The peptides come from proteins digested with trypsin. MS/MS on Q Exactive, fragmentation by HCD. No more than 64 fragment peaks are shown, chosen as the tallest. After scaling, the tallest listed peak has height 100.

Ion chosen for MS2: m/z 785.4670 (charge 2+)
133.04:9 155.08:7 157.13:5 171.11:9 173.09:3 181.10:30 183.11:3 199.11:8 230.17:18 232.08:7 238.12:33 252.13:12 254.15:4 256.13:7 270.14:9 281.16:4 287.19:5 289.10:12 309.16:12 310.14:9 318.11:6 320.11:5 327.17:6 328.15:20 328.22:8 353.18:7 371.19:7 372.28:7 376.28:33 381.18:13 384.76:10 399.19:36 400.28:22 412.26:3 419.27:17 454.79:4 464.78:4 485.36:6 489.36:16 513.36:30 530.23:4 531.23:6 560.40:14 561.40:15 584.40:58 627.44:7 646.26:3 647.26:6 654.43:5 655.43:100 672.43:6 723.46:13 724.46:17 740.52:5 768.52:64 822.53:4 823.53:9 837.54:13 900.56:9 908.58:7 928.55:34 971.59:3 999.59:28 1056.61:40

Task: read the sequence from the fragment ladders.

Taking the precursor at m/z 785.4670 with its charge of 2+, we get a neutral mass of 1568.919 Da.

b series, read from the N-terminus, starting from a proton (1.007):
b1 287.19: +286.18 = G with the terminal +229.16
b2 400.28: +113.09 = L/I
b3 513.36: +113.08 = L/I
b4 584.40: +71.04 = A
b5 655.43: +71.03 = A
b6 768.52: +113.09 = L/I
b7 928.55: +160.03 = C(+57.02)
b8 999.59: +71.04 = A
b9 1056.61: +57.02 = G
MH+ minus water minus the last b ion: 495.31 = unidentified residues

Partial sequence: (tmt)-GLLAALC(cam)AG[gap 495.31]. Any L could be I.

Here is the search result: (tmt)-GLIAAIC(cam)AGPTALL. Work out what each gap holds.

The gap of 495.31 is PTALL, calculated 495.306.
Total: 1568.916 Da calculated, 1568.919 Da from the precursor.

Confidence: 99%
Marked peaks: 133.04 imm. C(cam); 155.08 GP internal; 171.11 PT-CO internal; 173.09 TA internal; 181.10 PT-H2O internal; 199.11 PT internal; 230.17 intact tag; 232.08 C(cam)A internal; 238.12 GPT-H2O internal; 252.13 PTA-H2O internal; 256.13 GPT internal; 270.14 PTA internal; 287.19 b1+; 289.10 C(cam)AG internal; 327.17 AGPT internal; 372.28 a2+; 400.28 b2+; 485.36 a3+; 513.36 b3+; 584.40 b4+; 627.44 a5+; 655.43 b5+; 740.52 a6+; 768.52 b6+; 900.56 a7+; 928.55 b7+; 971.59 a8+; 999.59 b8+; 1056.61 b9+